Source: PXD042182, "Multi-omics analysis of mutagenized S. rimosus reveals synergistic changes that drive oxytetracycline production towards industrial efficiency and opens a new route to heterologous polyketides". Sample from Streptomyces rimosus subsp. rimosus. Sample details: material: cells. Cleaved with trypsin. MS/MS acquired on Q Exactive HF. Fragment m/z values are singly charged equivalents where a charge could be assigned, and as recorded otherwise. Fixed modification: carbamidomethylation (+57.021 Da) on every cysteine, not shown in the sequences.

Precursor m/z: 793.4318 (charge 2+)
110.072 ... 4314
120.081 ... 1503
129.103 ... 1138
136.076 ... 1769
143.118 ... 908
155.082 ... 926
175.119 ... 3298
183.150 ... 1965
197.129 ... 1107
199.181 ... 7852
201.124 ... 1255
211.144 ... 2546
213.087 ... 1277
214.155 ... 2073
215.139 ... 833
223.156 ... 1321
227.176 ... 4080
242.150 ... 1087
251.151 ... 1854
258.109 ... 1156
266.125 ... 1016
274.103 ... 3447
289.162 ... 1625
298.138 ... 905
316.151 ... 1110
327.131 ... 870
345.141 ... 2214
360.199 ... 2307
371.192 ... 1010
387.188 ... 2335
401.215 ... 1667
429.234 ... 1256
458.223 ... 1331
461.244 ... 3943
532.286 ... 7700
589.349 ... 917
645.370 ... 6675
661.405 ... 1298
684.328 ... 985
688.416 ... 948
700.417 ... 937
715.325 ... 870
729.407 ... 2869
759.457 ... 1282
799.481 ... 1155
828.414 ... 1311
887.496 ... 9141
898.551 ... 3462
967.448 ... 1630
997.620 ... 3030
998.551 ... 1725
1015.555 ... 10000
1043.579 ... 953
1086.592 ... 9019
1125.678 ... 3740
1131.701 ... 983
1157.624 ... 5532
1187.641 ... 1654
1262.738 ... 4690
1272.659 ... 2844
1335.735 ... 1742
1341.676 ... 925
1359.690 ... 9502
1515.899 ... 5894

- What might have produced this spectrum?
  LLSDAAQELLATAGGR (0.99)

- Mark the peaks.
  175.119	y1
199.181	a2
201.124	internal-LS
227.176	b2
258.109	internal-QE
274.103	internal-SDA
289.162	y3
298.138	internal-LSD-H2O
316.151	internal-LSD
345.141	internal-SDAA
360.199	y4
371.192	internal-QEL
387.188	internal-LSDA
429.234	b4
461.244	y5
532.286	y6
645.370	y7
828.414	b8
887.496	y9
1015.555	y10
1086.592	y11
1157.624	y12
1272.659	y13
1341.676	y14-H2O
1359.690	y14